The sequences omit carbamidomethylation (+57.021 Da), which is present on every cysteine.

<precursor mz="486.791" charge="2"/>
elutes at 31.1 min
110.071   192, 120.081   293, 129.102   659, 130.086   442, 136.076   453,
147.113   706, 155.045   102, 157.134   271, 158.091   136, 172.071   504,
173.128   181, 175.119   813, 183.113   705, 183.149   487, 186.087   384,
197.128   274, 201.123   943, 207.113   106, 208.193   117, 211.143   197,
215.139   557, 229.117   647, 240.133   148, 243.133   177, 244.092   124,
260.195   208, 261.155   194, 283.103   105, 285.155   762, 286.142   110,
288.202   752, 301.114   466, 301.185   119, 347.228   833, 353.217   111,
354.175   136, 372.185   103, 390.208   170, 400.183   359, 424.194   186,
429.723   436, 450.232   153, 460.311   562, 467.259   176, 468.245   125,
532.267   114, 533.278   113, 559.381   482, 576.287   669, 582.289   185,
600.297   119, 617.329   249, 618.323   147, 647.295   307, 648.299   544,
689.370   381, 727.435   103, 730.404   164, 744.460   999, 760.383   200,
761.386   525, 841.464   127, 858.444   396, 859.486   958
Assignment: LN[+0.9840]GQVISIK [very high, 99%]
Modified residues: deamidation on N2 | Molecular formula: C43H77N11O14 | Intensity explained: 41% | Cleavages seen: 8 of 8 | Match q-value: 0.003 | Observed mass: 971.567 Da
Peak annotations: y1 147.113, y2 260.195, y3 347.228, y4 460.311, y5 559.381, y7 744.460, y8 859.486, b2 229.117, b3 286.142, y1-H2O 129.102, y1-NH3 130.086, y7-NH3 727.435, a2 201.123, internal-GQV 285.155, internal-N[+0.9840]GQ 301.114, internal-N[+0.9840]GQV 400.183

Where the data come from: Peptides were generated by digestion with trypsin. Acquisition: HCD on Q Exactive.